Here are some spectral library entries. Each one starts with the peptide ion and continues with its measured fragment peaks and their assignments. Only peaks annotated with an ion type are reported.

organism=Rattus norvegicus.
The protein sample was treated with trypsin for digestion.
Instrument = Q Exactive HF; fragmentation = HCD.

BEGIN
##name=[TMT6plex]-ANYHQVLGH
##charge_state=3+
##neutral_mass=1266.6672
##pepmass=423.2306
    MZ 110.072, y 86, label imm(H)
    MZ 136.076, y 9, label imm(Y)
    MZ 156.077, y 31, label y1
    MZ 213.099, y 13, label y2
    MZ 230.170, y 35, label cleaved tag
    MZ 415.250, y 20, label b2
    MZ 550.319, y 12, label a3
    MZ 560.305, y 100, label b3-18
    MZ 578.315, y 21, label b3
    MZ 690.376, y 54, label y6
END
Confidence: 90%

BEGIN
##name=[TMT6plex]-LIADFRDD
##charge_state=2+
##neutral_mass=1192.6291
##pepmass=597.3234
    MZ 120.081, y 38, label imm(F)
    MZ 230.171, y 55, label cleaved tag
    MZ 315.259, y 11, label a1
    MZ 343.255, y 21, label b1
    MZ 456.341, y 10, label b2
    MZ 527.372, y 9, label b3
    MZ 530.804, y 13, label b7^2
    MZ 552.242, y 100, label y4
    MZ 642.404, y 100, label b4
    MZ 851.392, y 9, label y7
END
Confidence: 95%

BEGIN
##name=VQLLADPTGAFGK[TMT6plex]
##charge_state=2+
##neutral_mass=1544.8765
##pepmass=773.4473
    MZ 120.081, y 35, label imm(F)
    MZ 228.135, y 78, label b2
    MZ 230.171, y 86, label cleaved tag
    MZ 341.219, y 47, label b3
    MZ 376.276, y 73, label y1
    MZ 433.299, y 24, label y2
    MZ 580.369, y 21, label y3
    MZ 708.432, y 19, label y5
    MZ 906.526, y 100, label y7
    MZ 1021.551, y 23, label y8
    MZ 1092.595, y 22, label y9
END
Confidence: 99%